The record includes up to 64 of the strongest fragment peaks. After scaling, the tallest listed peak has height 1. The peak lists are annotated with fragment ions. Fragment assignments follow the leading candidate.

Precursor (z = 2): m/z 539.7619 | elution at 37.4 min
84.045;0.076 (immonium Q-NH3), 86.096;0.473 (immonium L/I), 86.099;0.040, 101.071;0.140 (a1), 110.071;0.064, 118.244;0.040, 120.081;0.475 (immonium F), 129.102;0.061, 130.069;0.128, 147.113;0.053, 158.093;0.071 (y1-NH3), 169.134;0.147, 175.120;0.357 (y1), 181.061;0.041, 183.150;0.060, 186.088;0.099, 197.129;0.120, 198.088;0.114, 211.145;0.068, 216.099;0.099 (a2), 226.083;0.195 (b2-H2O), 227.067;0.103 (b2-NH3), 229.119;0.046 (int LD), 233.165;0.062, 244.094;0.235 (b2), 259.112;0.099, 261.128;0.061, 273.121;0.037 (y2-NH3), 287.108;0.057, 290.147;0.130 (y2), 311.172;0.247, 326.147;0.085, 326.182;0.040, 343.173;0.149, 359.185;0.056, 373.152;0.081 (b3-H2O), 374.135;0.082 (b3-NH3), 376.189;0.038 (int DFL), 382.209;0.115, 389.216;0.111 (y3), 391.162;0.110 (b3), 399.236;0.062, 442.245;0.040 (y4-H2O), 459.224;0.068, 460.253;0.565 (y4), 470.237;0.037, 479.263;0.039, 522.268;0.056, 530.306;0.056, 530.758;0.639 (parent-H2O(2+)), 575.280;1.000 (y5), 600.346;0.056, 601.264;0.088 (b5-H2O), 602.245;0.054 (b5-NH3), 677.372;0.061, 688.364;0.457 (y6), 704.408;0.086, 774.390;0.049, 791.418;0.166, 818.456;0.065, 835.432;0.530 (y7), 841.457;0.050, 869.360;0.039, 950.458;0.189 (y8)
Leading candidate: QDFLDAVDR
Posterior probability: 0.99
Matched intensity: 69%
Backbone bonds with an ion: 8 of 8
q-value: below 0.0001
Precursor neutral mass: 1077.509 Da

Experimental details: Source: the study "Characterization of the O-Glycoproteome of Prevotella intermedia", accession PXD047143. The origin of the sample is Prevotella intermedia ATCC 25611 = DSM 20706. Sample details: strain: ATCC 25611. Digestion: trypsin. What were the spectra measured on? Orbitrap Fusion Lumos.